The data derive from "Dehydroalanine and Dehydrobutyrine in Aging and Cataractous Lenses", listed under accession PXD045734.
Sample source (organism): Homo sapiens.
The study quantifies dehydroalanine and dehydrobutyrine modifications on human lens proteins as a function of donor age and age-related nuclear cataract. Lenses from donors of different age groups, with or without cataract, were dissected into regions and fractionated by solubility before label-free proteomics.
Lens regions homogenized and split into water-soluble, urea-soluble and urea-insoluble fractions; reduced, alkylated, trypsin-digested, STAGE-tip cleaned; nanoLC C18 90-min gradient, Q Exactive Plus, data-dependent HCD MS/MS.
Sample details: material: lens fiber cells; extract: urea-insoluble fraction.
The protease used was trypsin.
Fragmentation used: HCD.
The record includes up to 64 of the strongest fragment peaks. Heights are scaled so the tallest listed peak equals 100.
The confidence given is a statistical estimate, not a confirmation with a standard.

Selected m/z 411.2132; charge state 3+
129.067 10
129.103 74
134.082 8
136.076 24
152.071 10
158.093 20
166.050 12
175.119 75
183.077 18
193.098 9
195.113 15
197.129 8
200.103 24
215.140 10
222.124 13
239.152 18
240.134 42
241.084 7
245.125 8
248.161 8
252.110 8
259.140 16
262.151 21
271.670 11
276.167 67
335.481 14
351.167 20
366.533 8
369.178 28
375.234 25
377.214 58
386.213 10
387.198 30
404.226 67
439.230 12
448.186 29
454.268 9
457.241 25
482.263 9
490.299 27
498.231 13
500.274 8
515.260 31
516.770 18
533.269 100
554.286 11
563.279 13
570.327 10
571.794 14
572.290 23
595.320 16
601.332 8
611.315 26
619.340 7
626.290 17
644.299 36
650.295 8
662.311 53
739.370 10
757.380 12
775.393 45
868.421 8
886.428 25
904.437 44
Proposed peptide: AQKELEEQTR, probability 99%
Modified residues: none
Calculated monoisotopic mass: 1230.6204 Da
Bonds covered: 8 of 9
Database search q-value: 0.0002
Protein: Radixin (RDX, P35241)
Measured neutral mass: 1230.618 Da
Order taken from the database: A1-Q2
What each peak is: 158.093 [y1-NH3], 175.119 [y1], 183.077 [b2-NH3], 200.103 [b2], 259.140 [y2-NH3], 276.167 [y2], 386.213 [y3-H2O], 387.198 [y3-NH3], 404.226 [y3], 439.230 [b4-H2O], 457.241 [b4], 500.274 [int KELE], 515.260 [y4-H2O], 516.770 [y8^2], 533.269 [y4], 570.327 [b5], 571.794 [y9-H2O^2], 572.290 [y9-NH3^2], 644.299 [y5-H2O], 662.311 [y5], 757.380 [y6-H2O], 775.393 [y6], 886.428 [y7-H2O], 904.437 [y7]